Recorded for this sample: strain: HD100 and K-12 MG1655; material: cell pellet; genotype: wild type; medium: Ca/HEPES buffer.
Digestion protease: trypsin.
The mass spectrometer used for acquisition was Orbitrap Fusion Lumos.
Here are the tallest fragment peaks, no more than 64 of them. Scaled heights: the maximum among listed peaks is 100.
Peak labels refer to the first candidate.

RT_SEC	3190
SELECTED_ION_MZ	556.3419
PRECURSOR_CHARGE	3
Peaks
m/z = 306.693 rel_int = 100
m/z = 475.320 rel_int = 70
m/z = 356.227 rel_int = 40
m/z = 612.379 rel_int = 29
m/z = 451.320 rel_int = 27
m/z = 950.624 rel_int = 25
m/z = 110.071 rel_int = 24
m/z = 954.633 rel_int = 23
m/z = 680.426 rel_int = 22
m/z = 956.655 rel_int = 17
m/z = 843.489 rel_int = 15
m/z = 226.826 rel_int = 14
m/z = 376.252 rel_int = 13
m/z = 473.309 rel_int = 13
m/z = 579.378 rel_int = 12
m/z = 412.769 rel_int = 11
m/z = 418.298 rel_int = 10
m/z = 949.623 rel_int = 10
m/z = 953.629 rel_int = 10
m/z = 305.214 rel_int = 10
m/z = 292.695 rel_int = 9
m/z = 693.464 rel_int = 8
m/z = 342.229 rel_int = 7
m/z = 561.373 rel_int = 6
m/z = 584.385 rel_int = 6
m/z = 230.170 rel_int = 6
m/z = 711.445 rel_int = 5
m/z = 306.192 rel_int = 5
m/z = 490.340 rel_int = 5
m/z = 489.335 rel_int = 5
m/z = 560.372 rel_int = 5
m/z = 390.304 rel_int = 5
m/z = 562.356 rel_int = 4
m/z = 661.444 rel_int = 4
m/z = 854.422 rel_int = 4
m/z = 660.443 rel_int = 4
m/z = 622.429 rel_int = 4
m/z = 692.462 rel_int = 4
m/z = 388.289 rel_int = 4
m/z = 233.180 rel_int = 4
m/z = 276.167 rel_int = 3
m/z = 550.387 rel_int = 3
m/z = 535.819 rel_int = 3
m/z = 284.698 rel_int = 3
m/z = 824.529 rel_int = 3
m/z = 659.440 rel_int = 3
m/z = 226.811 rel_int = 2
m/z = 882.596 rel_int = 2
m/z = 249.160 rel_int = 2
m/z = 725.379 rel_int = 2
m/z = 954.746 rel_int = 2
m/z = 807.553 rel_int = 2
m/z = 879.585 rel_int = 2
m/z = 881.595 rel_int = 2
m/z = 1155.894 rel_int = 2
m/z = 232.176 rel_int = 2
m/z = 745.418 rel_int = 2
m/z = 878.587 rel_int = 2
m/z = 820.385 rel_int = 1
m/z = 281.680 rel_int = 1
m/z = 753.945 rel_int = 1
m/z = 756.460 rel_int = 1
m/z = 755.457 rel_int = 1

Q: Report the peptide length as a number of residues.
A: It has 9 residues.

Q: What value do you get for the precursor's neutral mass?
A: The neutral mass is 1666.004 Da, from (m/z − 1.00728) × 3.

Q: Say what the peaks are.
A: imm. H = 110.071; y2-NH3++ = 281.680; tag ion = 305.214; b3++ = 306.693; b4++ = 356.227; b1 = 376.252; b5++ = 412.769; y1 = 451.320; b2 = 475.320; b7-H2O++ = 535.819; y2-NH3 = 562.356; y2 = 579.378; a3 = 584.385; b3 = 612.379; y3 = 680.426; b4 = 711.445; b5 = 824.529; y4 = 843.489

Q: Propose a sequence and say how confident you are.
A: (+304.21)-AVHVLYTQK(+304.21) (prob. 99%)